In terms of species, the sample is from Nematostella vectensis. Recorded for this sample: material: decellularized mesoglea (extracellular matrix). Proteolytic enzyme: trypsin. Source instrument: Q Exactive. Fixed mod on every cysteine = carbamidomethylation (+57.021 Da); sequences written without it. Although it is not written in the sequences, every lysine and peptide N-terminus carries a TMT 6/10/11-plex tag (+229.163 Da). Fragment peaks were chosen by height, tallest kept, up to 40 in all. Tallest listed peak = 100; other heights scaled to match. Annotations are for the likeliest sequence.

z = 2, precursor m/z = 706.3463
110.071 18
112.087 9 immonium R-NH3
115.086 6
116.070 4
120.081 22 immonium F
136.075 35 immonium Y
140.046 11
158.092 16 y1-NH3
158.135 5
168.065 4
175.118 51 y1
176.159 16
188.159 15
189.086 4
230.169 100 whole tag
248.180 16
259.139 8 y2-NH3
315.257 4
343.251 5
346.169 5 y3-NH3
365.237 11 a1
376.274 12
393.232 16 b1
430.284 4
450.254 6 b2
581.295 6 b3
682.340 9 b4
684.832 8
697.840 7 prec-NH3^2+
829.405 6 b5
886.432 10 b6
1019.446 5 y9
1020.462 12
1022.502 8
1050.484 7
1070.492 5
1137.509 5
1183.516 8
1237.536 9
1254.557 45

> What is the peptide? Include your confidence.
#1 YGMTFGYSTR (confident)

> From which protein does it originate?
Ciliary microtubule inner protein 2A-C-like domain-containing protein (NEMVEDRAFT_v1g219959, A7SZG1), residues 281 to 290.

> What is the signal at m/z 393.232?
The ion b1 gives the peak at m/z 393.232; it corresponds to the first residue (Y), charge 1+.

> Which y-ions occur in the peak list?
y1 and y9.

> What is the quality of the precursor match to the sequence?
m/z (calc) = 706.3475; error = -1.7 ppm.